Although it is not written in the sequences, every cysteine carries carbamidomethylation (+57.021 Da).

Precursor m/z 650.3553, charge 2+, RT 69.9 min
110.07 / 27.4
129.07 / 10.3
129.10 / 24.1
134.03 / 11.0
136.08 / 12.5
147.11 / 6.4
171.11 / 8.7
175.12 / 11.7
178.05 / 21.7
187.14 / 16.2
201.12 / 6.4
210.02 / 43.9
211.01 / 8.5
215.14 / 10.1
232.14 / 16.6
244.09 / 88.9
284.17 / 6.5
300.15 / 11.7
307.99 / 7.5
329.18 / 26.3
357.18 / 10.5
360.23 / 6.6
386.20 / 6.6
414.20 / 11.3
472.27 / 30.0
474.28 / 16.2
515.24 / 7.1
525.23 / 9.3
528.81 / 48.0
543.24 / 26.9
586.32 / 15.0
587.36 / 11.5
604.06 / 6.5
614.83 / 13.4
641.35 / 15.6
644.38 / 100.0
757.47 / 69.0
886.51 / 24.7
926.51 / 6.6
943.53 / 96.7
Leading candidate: AGDLGEIGLNKGR, 99%
Formula: C54H94N18O19; Monoisotopic mass: 1298.6943 Da; Matched intensity: 75%; Backbone bonds with an ion: 12 of 12; Protein: G patch domain-containing protein 1 (GPATCH1, Q9BRR8); Neutral mass: 1298.696 Da; Residues whose order the peaks leave open: none
Fragment matches: 129.07 = b2+; 171.11 = int LG; 175.12 = y1+; 232.14 = y2+; 244.09 = b3+; 300.15 = int LGE; 329.18 = a4+; 357.18 = b4+; 360.23 = y3+; 386.20 = a5+; 414.20 = b5+; 472.27 = y9++; 474.28 = y4+; 515.24 = a6+; 525.23 = b6-H2O+; 528.81 = y10++; 543.24 = b6+; 586.32 = y11++; 587.36 = y5+; 614.83 = y12++; 644.38 = y6+; 757.47 = y7+; 886.51 = y8+; 926.51 = y9-NH3+; 943.53 = y9+

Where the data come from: The study's record names Homo sapiens and Mus musculus. The digestion used trypsin. Spectra were acquired on Q Exactive.